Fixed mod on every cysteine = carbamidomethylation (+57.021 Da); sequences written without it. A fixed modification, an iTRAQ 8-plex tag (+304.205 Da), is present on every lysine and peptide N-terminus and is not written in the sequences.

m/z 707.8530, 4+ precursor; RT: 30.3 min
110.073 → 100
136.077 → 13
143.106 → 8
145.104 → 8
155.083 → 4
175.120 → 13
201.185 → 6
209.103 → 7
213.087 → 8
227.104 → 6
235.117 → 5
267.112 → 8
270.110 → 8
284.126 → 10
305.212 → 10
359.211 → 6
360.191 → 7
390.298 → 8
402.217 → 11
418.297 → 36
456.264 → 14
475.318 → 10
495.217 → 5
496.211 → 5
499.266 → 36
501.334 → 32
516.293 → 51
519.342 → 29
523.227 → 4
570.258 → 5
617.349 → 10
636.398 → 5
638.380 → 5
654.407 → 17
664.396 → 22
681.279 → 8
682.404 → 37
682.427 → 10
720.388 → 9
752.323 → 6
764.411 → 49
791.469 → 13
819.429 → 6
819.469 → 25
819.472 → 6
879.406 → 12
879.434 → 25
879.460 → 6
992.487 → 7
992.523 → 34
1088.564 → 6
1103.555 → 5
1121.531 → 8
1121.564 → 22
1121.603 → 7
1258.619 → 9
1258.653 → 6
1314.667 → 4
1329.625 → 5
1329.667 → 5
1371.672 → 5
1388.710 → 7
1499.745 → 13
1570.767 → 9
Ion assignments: 110.073 Imm-H, 136.077 Imm-Y, 155.083 internal GP, 175.120 y_1, 209.103 internal AH, 213.087 internal PD, 227.104 internal PE, 235.117 internal HP, 270.110 internal PDG, 284.126 internal GPE, 305.212 intact tag, 390.298 a_1, 402.217 y_3-NH3, 418.297 b_1, 495.217 internal HEID, 499.266 y_4-NH3, 501.334 b_2-H2O, 516.293 y_4, 519.342 b_2, 617.349 y_5, 654.407 a_3, 664.396 b_3-H2O, 682.404 b_3, 764.411 y_6, 791.469 a_4, 819.469 b_4, 879.434 y_7, 992.523 y_8, 1088.564 b_7, 1103.555 y_9-H2O, 1121.564 y_9, 1258.619 y_10, 1314.667 b_9, 1329.667 y_11, 1371.672 b_10, 1499.745 b_11, 1570.767 b_12
ID: ITYHPDGPEGQAHEIDFTPPFR (confidence 0.99)
Theoretical neutral mass: 2827.3872 Da
Matched intensity: 79%
Backbone bonds with an ion: 16 of 21
Source protein: Lysine--tRNA ligase (KARS1, A0ABI7W7T6)
Protein's organism: Felis catus
Neutral mass: 2827.383 Da
Stretches of unproven order: P5-G7, P8-E9, P19-F21

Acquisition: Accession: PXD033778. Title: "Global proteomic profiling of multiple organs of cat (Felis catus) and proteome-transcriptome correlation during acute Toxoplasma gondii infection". The sample derives from Felis catus. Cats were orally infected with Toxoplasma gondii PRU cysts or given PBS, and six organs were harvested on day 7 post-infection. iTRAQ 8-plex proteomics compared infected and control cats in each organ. Experimental condition: time: 7 days post-infection. Peptides were produced with trypsin as the protease. Note that the instrument was TripleTOF 5600.